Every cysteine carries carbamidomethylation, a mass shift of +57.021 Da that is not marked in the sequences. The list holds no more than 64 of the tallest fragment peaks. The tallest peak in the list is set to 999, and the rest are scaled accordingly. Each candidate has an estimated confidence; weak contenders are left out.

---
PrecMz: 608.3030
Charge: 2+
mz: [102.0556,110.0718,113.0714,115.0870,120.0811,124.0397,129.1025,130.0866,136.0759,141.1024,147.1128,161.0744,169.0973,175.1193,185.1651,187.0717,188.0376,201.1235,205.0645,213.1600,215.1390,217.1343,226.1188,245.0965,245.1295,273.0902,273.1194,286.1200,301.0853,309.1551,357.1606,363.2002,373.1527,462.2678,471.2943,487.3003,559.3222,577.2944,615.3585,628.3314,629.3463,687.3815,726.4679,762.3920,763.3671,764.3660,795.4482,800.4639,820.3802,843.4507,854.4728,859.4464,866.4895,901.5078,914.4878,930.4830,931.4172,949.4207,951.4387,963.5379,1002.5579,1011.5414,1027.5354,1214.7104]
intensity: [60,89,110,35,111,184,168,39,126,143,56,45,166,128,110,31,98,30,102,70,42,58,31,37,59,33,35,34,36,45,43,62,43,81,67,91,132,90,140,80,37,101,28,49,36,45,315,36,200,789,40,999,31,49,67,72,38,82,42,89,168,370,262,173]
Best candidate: GMPAPM(+15.99)QGAALR (55%); else GM(+15.99)PAPMQGAALR (45%)
Protein: Sodium stibogluconate resistance protein (Tb07.27E10.660, Q57ZF5)
Residues: 351-362
Observed mass: 1214.591 Da
Ions assigned for the leading candidate:
859.45	y8
795.45	y8-CH4SO
1027.54	y10
615.36	y6
175.12	y1
487.30	y5
963.54	y10-CH4SO
930.48	y9
762.39	y7
161.07	a2
373.15	internal-PM(+15.99)Q
357.16	b4
286.12	b3
866.49	y9-CH4SO

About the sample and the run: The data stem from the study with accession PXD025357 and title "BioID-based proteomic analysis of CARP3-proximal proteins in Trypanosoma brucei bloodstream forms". The origin of the sample is Trypanosoma brucei. Sample conditions: material: cells; time: bloodstream form. Digestion: trypsin. Spectra from Q Exactive. Where isotope peaks gave a fragment's charge, it was converted to its singly charged m/z.